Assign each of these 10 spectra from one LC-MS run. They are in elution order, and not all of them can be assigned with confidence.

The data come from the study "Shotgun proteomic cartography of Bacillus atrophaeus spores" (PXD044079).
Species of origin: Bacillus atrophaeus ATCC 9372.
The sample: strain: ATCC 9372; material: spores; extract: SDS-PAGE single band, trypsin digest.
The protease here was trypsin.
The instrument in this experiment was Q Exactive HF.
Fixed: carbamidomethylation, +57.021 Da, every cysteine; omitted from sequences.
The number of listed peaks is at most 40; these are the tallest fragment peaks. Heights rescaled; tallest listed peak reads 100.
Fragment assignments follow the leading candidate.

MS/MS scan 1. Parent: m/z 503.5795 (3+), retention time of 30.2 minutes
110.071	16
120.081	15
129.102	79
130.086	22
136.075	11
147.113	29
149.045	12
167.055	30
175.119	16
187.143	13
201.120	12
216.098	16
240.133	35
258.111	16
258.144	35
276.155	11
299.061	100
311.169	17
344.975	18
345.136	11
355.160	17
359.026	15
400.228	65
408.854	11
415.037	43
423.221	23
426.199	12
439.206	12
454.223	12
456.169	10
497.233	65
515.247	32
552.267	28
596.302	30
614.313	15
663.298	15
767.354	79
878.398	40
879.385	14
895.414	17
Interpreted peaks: 147.113 y1, 276.155 y2, 423.221 y3, 552.267 y4, 767.354 y6, 895.414 y7, 258.144 b2, 515.247 b5, 614.313 b6, 129.102 y1-H2O, 130.086 y1-NH3, 663.298 y5-NH3, 439.206 y7-H2O(2+), 240.133 b2-H2O, 355.160 b3-H2O, 426.199 b4-H2O, 497.233 b5-H2O, 596.302 b6-H2O, 216.098 internal QS, 120.081 imm. F
Best match: EKDAAVQSQEFEK 99%
Molecular formula: C64H101N17O25; Calculated monoisotopic mass: 1507.7155 Da; Precursor error: +0.8 ppm; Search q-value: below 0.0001

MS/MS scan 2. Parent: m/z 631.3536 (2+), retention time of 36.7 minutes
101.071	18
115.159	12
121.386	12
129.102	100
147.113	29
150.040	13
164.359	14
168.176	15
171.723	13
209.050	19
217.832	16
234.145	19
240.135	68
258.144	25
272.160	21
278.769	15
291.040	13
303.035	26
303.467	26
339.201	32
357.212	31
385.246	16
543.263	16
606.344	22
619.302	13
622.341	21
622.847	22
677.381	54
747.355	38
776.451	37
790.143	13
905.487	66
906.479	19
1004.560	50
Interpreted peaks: 147.113 y1, 234.145 y2, 606.344 y6, 677.381 y7, 776.451 y8, 905.487 y9, 1004.560 y10, 258.144 b2, 357.212 b3, 129.102 y1-H2O, 240.135 b2-H2O, 622.341 parent-H2O(2+), 622.847 parent-H2O(2+) M+1
Best match: EKVEVASATLSK 99%
Molecular formula: C54H96N14O20; Calculated monoisotopic mass: 1260.6925 Da; Precursor error: +0.1 ppm; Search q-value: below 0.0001

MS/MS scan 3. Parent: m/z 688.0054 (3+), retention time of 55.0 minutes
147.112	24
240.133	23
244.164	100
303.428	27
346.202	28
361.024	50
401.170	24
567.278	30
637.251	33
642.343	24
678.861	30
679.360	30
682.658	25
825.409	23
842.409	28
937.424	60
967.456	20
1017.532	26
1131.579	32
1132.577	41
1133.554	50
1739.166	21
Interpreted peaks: 147.112 y1, 637.251 y5, 937.424 y8, 1133.554 y10, 567.278 y10(2+), 967.456 y18(2+), 642.343 b6, 842.409 b8, 825.409 b8-NH3
Best match: KDGEVLAESPVTAKDDMEK 90%
Molecular formula: C86H144N22O34S; Calculated monoisotopic mass: 2060.9936 Da; Precursor error: +0.4 ppm; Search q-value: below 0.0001

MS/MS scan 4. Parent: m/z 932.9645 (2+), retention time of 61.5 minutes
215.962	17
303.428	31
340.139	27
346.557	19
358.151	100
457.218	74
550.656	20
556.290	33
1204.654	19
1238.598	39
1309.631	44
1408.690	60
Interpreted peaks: 1238.598 y12, 1309.631 y13, 1408.690 y14, 358.151 b3, 457.218 b4, 556.290 b5, 340.139 b3-H2O
Best match: GYHVVASTGNQAAADYLK 60%

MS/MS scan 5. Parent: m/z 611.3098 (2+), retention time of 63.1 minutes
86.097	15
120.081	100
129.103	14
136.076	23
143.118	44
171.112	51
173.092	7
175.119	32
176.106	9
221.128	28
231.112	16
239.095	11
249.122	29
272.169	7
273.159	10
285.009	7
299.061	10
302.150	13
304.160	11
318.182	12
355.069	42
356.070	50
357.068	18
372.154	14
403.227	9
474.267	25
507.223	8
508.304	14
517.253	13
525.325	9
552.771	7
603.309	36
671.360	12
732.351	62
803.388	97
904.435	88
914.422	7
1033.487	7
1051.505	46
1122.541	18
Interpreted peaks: 175.119 y1, 304.160 y2, 403.227 y3, 474.267 y4, 603.309 y5, 732.351 y6, 803.388 y7, 904.435 y8, 1051.505 y9, 1122.541 y10, 171.112 b2, 318.182 b3, 1033.487 y9-H2O, 517.253 y9-H2O(2+), 552.771 y10-H2O(2+), 143.118 a2, 173.092 internal TA, 221.128 internal FT-CO, 231.112 internal FT-H2O, 249.122 internal FT, 120.081 imm. F
Best match: VAFTAEEAVER 99%
Molecular formula: C53H84N14O19; Calculated monoisotopic mass: 1220.6037 Da; Precursor error: +1.1 ppm; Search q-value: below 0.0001

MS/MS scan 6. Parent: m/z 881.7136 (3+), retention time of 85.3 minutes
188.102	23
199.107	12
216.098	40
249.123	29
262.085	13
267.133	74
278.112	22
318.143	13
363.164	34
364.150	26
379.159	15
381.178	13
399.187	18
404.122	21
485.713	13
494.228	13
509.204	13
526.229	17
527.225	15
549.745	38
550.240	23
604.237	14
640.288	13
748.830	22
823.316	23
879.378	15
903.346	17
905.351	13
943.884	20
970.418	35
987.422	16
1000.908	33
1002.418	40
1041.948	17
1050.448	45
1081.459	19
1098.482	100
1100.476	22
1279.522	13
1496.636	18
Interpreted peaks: 267.133 y2, 381.178 y3, 970.418 b7, 485.713 b7(2+), 1098.482 b8, 549.745 b8(2+), 1496.636 b12, 748.830 b12(2+), 879.378 b14(2+), 943.884 b15(2+), 1000.908 b16(2+), 1050.448 b17(2+), 249.123 y2-H2O, 363.164 y3-H2O, 364.150 y3-NH3, 526.229 y4-H2O, 1081.459 b8-NH3, 640.288 b10-NH3(2+), 1041.948 b17-NH3(2+), 188.102 internal NT-CO, 199.107 internal PT, 216.098 internal NT, 262.085 internal TC, 278.112 internal YN, 379.159 internal YNT, 399.187 internal PTAE, 404.122 internal CEN
Best match: FKSHCFYQPTAETCENVYNTF 90%
Molecular formula: C118H163N29O37S2; Calculated monoisotopic mass: 2642.1206 Da; Precursor error: -0.6 ppm; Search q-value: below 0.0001

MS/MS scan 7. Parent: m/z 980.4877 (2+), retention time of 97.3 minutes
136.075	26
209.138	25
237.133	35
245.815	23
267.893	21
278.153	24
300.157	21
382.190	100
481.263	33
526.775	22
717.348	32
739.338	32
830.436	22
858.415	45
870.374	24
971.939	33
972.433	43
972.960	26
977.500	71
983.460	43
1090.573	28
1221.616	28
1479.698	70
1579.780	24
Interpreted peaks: 717.348 y6, 830.436 y7, 977.500 y8, 1090.573 y9, 1221.616 y10, 1479.698 y12, 858.415 y14(2+), 382.190 b3, 481.263 b4, 739.338 b6, 870.374 b7, 983.460 b8, 209.138 internal HV-CO, 237.133 internal HV
Best match: IMHVEEMIFLNQEAQK 99%
Molecular formula: C86H138N22O26S2; Calculated monoisotopic mass: 1958.9594 Da; Precursor error: +0.7 ppm; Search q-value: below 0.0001

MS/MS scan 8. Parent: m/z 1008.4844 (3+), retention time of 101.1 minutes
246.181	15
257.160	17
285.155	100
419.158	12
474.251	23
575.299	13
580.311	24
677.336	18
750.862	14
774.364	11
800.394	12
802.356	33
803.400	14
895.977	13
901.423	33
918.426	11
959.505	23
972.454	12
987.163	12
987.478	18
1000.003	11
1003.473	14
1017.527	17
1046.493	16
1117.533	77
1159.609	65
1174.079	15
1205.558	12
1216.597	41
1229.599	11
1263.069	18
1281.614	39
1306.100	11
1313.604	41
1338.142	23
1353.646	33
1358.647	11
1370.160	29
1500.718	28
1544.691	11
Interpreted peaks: 246.181 y2, 575.299 y5, 1159.609 y10, 580.311 y10(2+), 959.505 y16(2+), 1205.558 y20(2+), 1263.069 y21(2+), 1313.604 y22(2+), 1370.160 y23(2+), 285.155 b3, 1338.142 y23-CH4SO(2+), 972.454 b17-H2O(2+), 257.160 a3
Best match: NGLLTDDM[+15.9949]DDLRDFQVPYARPAEEVK 90%
Molecular formula: C130H203N35O46S; Calculated monoisotopic mass: 3022.4342 Da; Precursor error: -0.9 ppm; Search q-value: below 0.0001

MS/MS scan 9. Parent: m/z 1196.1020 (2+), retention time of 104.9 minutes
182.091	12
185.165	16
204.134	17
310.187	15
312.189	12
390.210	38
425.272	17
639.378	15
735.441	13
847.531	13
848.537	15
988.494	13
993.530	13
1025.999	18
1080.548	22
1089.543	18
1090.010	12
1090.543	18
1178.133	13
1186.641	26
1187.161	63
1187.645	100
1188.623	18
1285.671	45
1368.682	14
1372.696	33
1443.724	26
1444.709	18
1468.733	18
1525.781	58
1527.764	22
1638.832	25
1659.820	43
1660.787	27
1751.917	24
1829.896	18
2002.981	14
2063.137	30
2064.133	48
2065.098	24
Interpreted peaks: 204.134 y2, 390.210 y3, 988.494 y8, 1089.543 y9, 1188.623 y10, 1285.671 y11, 1372.696 y12, 1443.724 y13, 1659.820 y15, 1829.896 y17, 1090.010 y20(2+), 185.165 a2, 1090.543 y9 M+1
Best match: LVEGYGLSEASPVTHSNFLWGK 99%
Molecular formula: C110H163N27O33; Calculated monoisotopic mass: 2390.1907 Da; Precursor error: -0.5 ppm; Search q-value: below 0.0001

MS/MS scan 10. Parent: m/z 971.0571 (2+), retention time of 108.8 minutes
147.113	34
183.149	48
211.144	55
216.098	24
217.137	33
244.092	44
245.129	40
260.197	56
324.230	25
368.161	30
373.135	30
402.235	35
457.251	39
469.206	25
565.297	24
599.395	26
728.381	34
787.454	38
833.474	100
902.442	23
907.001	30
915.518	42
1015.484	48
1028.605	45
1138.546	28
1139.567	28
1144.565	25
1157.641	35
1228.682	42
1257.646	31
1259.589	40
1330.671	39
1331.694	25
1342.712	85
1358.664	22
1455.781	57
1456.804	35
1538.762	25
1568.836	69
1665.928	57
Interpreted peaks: 147.113 y1, 260.197 y2, 787.454 y7, 915.518 y8, 1028.605 y9, 1157.641 y10, 1228.682 y11, 1342.712 y12, 1455.781 y13, 1665.928 y15, 833.474 y15(2+), 907.001 y16(2+), 599.395 b5, 728.381 b13(2+), 1568.836 b14, 183.149 internal PL-CO, 211.144 internal PL, 245.129 internal FP, 324.230 internal PLL
Best match: KFPLLNAEIQGDELIIK 99%
Molecular formula: C90H149N21O26; Calculated monoisotopic mass: 1940.0983 Da; Precursor error: +0.7 ppm; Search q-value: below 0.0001